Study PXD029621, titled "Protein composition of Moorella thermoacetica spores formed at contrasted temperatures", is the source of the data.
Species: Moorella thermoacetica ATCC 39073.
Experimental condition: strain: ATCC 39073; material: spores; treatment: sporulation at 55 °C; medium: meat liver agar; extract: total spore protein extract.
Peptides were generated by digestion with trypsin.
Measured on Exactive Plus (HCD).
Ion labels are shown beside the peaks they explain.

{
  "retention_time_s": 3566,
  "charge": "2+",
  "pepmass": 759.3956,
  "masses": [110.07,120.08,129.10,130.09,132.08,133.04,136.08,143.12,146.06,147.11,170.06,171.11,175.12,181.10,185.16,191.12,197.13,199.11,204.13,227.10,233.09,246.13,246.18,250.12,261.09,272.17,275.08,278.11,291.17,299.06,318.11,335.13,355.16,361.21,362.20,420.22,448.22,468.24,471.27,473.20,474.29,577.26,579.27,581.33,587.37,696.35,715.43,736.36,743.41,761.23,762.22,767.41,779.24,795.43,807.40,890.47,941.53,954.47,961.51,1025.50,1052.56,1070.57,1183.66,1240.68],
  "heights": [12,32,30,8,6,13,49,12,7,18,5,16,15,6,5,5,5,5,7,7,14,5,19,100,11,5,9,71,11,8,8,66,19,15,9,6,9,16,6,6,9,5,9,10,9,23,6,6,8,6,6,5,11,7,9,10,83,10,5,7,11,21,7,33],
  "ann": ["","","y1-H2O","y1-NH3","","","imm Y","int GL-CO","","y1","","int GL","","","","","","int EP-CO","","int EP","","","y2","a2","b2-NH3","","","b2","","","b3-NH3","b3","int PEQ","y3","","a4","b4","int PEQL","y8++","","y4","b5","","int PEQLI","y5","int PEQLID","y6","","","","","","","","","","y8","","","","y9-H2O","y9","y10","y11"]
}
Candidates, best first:
  NYGLEPEQLIDVK: confident
Elemental formula: C68H108N16O23 | Precursor error: -0.4 ppm | Backbone bonds with an ion: 10 of 12 | Residues whose order the peaks leave open: N1-Y2, P6-E7